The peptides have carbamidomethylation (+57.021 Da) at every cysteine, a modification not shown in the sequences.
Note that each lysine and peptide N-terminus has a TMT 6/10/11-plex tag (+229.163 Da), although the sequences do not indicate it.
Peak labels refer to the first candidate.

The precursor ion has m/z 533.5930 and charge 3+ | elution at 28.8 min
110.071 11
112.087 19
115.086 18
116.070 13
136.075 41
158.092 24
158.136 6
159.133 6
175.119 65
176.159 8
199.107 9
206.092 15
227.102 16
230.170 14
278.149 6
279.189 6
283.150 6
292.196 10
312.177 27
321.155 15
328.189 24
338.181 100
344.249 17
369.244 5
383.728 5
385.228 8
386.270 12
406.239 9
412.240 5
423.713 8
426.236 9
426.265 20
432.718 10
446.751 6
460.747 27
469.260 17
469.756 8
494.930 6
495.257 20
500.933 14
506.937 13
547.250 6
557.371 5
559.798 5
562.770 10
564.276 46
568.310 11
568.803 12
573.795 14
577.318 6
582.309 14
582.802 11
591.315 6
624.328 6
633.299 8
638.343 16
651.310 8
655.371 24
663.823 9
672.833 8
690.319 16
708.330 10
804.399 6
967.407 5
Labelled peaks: 175.119 [y1+]; 338.181 [y2+]; 564.276 [y4+]; 386.270 [b1+]; 655.371 [b4+]; 328.189 [b4++]; 406.239 [b5++]; 158.092 [y1-NH3+]; 321.155 [y2-NH3+]; 547.250 [y4-NH3+]; 633.299 [y5-H3PO4+]; 690.319 [y6-H3PO4+]; 423.713 [y7-H3PO4++]; 426.265 [b2-NH3+]; 638.343 [b4-NH3+]; 426.236 [b6-NH3++]; 469.260 [b7-H3PO4++]; 582.309 [b9-H3PO4++]; 500.933 [p-H3PO4+++]; 199.107 [int. PE-CO]; 227.102 [int. PE]; 112.087 [imm. R-NH3]; 136.075 [imm. Y]; 230.170 [cleaved tag]
Proposed sequence: RGPDRGS[Phospho]PEYR
Reliability: confident
Also possible: none in contention
Modified residues: phosphorylation on S7; Calculated monoisotopic mass: 1597.7565 Da; Matched intensity: 58%; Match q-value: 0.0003; Source protein: CCAAT/enhancer-binding protein delta (CEBPD, P49716); Location: 185-195; Organism: Homo sapiens; Measured neutral mass: 1597.757 Da; Order taken from the database: G2-D4, G6-S7, P8-E9

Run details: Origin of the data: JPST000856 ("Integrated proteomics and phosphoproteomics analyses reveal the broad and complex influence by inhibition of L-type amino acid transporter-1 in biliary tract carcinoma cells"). Source organism: Homo sapiens. The peptides result from digestion with trypsin. Spectra were acquired on Q Exactive.